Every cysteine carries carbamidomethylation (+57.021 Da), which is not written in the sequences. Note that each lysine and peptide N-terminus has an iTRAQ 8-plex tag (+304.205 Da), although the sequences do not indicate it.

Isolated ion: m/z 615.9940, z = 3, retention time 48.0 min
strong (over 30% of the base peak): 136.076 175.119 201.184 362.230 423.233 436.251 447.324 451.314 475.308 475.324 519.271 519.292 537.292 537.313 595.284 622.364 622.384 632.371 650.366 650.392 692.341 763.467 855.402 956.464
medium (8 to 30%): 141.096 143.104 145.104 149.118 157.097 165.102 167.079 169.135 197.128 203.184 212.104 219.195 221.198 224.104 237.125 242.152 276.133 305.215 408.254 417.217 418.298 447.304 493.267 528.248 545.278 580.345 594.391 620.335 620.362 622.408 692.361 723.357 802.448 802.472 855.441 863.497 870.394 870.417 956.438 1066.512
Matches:
* GIFPSGLFQGDTFR (confidence 99%)
PTMs: only the fixed ones; Calculated monoisotopic mass: 1844.9728 Da; Precursor mass error: -6.8 ppm; Explained intensity: 22%; Cleavages seen: 8 of 13; Protein's organism: Felis catus; Neutral mass: 1844.960 Da; Order not shown by the fragments: P4-G6, F8-Q9, G10-D11, T12-F13
Fragment annotation: 362.23 [b1] | 622.38 [b3] | 595.28 [y5] | 475.32 [b2] | 175.12 [y1] | 423.23 [y3] | 447.32 [a2] | 305.22 [cleaved tag] | 870.42 [y7] | 863.50 [b6] | 594.39 [a3]

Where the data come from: The biological material was derived from Felis catus. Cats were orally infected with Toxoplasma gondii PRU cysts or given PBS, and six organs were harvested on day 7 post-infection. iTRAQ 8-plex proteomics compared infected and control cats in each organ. The sample: time: 7 days post-infection. The proteins were cleaved with trypsin. Instrument = TripleTOF 5600.